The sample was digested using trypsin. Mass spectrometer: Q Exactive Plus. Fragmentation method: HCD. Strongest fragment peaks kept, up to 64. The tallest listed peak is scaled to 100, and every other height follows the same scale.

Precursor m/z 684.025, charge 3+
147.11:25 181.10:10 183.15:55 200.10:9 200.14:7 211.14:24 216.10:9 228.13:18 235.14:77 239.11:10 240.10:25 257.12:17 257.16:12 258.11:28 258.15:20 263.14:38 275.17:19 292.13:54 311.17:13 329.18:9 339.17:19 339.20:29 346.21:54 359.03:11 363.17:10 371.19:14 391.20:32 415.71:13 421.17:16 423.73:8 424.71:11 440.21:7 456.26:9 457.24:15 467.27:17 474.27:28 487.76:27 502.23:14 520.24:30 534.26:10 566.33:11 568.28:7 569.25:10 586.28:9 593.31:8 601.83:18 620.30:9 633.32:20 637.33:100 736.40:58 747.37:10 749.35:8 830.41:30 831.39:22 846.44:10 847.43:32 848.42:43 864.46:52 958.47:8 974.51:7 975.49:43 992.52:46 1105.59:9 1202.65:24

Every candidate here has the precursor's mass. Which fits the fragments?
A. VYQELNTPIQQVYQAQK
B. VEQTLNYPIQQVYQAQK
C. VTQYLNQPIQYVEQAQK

(A)
Match counts for b and y ions: 17 for A, 12 for B and 6 for C.

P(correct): 99%
What each peak is:
* 147.11 = y1 +K
* 275.17 = y2 +Q
* 346.21 = y3 +A
* 474.27 = y4 +Q
* 637.33 = y5 +Y
* 736.40 = y6 +V
* 864.46 = y7 +Q
* 992.52 = y8 +Q
* 1105.59 = y9 +I
* 1202.65 = y10 +P
* 601.83 = y10 2+
* 263.14 = b2 +VY
* 391.20 = b3 +Q
* 520.24 = b4 +E
* 633.32 = b5 +L
* 747.37 = b6 +N
* 848.42 = b7 +T
* 257.16 = y2-H2O
* 258.15 = y2-NH3
* 329.18 = y3-NH3
* 456.26 = y4-H2O
* 457.24 = y4-NH3
* 620.30 = y5-NH3
* 847.43 = y7-NH3
* 975.49 = y8-NH3
* 593.31 = y10-NH3 2+
* 502.23 = b4-H2O
* 830.41 = b7-H2O
* 831.39 = b7-NH3
* 235.14 = a2
* 183.15 = internal PI-CO
* 200.10 = internal QA
* 200.14 = internal LN-CO
* 211.14 = internal PI
* 216.10 = internal NT
* 228.13 = internal LN
* 240.10 = internal QE-H2O
* 257.12 = internal QQ
* 258.11 = internal QE
* 292.13 = internal YQ
* 339.20 = internal PIQ
* 363.17 = internal YQA
* 371.19 = internal QEL
* 421.17 = internal YQE
* 534.26 = internal YQEL
* 566.33 = internal PIQQV